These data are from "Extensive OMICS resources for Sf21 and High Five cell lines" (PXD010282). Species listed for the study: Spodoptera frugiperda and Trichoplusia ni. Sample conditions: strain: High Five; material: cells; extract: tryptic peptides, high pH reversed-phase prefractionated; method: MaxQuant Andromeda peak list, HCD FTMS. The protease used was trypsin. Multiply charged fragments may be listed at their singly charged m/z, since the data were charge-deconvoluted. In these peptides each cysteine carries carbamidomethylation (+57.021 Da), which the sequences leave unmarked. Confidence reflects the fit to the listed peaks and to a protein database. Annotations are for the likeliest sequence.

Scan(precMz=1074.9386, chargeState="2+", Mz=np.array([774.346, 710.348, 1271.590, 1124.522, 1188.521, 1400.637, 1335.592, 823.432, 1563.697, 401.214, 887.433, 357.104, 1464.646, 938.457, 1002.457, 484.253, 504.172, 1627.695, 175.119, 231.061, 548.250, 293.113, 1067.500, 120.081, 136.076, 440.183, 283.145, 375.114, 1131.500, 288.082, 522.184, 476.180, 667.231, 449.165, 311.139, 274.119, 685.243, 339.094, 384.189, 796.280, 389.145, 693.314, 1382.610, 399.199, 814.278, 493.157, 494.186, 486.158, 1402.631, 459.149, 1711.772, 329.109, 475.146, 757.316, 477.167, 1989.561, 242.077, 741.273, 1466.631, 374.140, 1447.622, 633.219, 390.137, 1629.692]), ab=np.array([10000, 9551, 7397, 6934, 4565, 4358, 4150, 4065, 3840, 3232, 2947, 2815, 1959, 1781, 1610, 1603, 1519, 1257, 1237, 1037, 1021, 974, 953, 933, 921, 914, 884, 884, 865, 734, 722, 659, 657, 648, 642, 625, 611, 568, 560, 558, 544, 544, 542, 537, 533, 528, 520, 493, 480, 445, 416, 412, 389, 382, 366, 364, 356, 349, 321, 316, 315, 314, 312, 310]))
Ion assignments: 120.081 (imm(F)); 136.076 (imm(Y)); 175.119 (y1); 231.061 (b2); 283.145 (int FY-CO); 288.082 (b3); 293.113 (int YE); 311.139 (int FY); 357.104 (b4-H2O); 374.140 (int PEM(ox)); 375.114 (b4); 384.189 (y3-NH3); 401.214 (y3); 440.183 (int FYE); 449.165 (int FGED); 484.253 (y4-CH4SO); 494.186 (a5); 504.172 (b5-H2O); 522.184 (b5); 548.250 (y4); 667.231 (b6-H2O); 685.243 (b6); 710.348 (y6-CH4SO); 757.316 (y6-NH3); 774.346 (y6); 796.280 (b7-H2O); 823.432 (y7-CH4SO); 887.433 (y7); 938.457 (y8-CH4SO); 1002.457 (y8); 1067.500 (y9-CH4SO); 1124.522 (y10-CH4SO); 1131.500 (y9); 1188.521 (y10); 1271.590 (y11-CH4SO); 1335.592 (y11); 1400.637 (y12-CH4SO); 1563.697 (y13-CH4SO); 1627.695 (y13)
Ranking: {"DDGSFYEFGEDIPEM(ox)PER": "firm, 99%"}
Molecular formula: C93H129N21O36S
Calculated mass: 2147.8630 Da
Precursor mass error: -0.2 ppm
Share of listed intensity explained: 87%
Bond coverage: 14 of 17
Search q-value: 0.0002
Observed mass: 2147.863 Da
Order not fixed by the main ion series: P13-E14, P16-E17